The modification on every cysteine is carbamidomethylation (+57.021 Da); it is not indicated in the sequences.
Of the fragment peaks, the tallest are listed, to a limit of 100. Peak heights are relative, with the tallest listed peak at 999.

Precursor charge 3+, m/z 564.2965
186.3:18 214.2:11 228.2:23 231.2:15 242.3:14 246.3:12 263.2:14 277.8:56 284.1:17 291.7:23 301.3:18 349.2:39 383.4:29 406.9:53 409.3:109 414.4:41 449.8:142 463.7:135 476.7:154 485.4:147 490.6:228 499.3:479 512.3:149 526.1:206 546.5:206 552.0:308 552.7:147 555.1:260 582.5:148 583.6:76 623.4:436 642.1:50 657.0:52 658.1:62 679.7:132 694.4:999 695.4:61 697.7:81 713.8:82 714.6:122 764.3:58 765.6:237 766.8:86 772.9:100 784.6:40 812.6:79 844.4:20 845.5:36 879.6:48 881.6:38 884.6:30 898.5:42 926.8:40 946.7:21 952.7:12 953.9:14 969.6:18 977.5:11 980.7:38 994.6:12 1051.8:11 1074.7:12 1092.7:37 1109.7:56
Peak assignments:
m/z 246.3: y_2
m/z 409.3: y_3
m/z 623.4: y_5
m/z 694.4: y_6
m/z 765.6: y_7
m/z 383.4: y_7++
m/z 879.6: y_8
m/z 994.6: y_9
m/z 1109.7: y_10
m/z 582.5: b_5
m/z 291.7: b_5++
m/z 349.2: b_6++
m/z 812.6: b_7
m/z 406.9: b_7++
m/z 463.7: b_8++
m/z 499.3: b_9++
m/z 642.1: b_12++
m/z 772.9: b_14++
m/z 228.2: y_2-H2O
m/z 1092.7: y_10-NH3
m/z 546.5: y_10-H2O++
m/z 490.6: b_9-H2O++
m/z 714.6: b_13-H2O++
m/z 695.4: y_6 isotope
Proposed peptides:
1) LRNVVDDNAADVYVK	0.99
Mods: none | Monoisotopic mass: 1689.8686 Da | Explained intensity: 58% | Bond coverage: 9 of 14 | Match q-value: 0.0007 | Neutral mass: 1689.868 Da

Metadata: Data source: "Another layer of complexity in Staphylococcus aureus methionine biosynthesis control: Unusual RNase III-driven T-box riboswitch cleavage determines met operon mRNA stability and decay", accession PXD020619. Species sampled: Staphylococcus aureus subsp. aureus str. Newman. Recorded for this sample: strain: Newman; material: cells; medium: chemically defined medium without methionine; treatment: methionine addition after methionine deprivation; dose: 10 mM methionine. Protease for the digest: trypsin. Fragments were measured at unit resolution, so match them within 0.5 m/z.